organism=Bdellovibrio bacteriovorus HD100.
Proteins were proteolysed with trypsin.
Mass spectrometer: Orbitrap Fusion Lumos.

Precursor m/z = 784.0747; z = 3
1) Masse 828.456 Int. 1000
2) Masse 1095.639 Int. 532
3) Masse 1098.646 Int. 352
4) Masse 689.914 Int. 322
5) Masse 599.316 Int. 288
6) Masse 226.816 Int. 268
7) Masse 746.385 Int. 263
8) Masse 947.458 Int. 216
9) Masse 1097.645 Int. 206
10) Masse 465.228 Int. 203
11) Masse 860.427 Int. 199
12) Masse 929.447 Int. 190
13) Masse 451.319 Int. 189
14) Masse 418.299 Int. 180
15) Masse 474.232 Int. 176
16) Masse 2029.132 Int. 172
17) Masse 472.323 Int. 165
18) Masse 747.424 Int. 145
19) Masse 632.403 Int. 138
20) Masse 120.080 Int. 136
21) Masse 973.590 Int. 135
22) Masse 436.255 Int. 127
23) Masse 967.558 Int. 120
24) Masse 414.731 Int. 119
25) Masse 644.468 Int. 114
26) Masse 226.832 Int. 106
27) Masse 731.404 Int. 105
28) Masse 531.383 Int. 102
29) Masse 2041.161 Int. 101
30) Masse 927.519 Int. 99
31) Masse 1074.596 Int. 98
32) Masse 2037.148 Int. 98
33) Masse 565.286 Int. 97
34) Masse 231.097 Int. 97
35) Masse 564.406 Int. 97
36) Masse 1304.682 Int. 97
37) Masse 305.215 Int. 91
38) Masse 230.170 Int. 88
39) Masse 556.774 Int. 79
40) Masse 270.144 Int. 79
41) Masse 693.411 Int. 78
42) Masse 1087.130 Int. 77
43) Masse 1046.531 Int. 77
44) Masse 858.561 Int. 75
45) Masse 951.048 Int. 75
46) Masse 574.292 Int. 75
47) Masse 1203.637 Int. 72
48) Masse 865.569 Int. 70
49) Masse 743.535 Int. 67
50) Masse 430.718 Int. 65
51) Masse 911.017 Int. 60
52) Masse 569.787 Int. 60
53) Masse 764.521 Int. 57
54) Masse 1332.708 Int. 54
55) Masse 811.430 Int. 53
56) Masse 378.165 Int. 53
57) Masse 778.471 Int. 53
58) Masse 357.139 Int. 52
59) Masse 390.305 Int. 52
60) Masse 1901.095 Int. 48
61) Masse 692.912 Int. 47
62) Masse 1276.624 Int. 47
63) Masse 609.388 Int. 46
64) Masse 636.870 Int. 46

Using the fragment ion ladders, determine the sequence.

Precursor at m/z 784.0747 and 3+, hence neutral mass 2349.202 Da.

y ladder, starting at 19.018 for water plus a proton, read from the C-terminus:
y 472.323: +453.305 = an unread stretch
y 731.404: +259.081 = perhaps C(+57.02) + V, or M + Q (order unknown)
y 828.456: +97.052 = P
y 927.519: +99.063 = V
y 1074.596: +147.077 = F
y 1203.637: +129.041 = E
y 1304.682: +101.045 = T
End of the y ladder to MH+: 1045.53 = an unread stretch

Beginning at a proton (1.007), read the b ions from the N-terminus:
b1 436.255: +435.248 = M with the terminal +304.21
b2 599.316: +163.061 = Y
b3 746.385: +147.069 = F
b4 860.427: +114.042 = N
b5 947.458: +87.031 = S
b6 1046.531: +99.073 = V
b8 1276.624: +230.093 = perhaps E + T, or M + V (order unknown)

These steps get as far as [TMTpro]-MYFNSVTEFVP<gap 259.081><gap 453.305>, leaving the gaps open.

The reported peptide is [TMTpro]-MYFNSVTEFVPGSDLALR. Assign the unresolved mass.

259.081 = GSD (calculated 259.080)
453.305 = LALR (calculated 453.306)
Its calculated mass is 2349.200 Da, and the precursor gives 2349.202.

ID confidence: 0.99
Fragment matches:
472.323,y(4)
731.404,y(7)
828.456,y(8)
414.731,y(8) 2+
927.519,y(9)
1074.596,y(10)
1203.637,y(11)
1304.682,y(12)
436.255,b(1)
599.316,b(2)
746.385,b(3)
860.427,b(4)
947.458,b(5)
1046.531,b(6)
1276.624,b(8)
811.430,y(8)-NH3
929.447,b(5)-H2O
357.139,internal PGSD
378.165,internal TEF
120.080,imm F
305.215,intact tag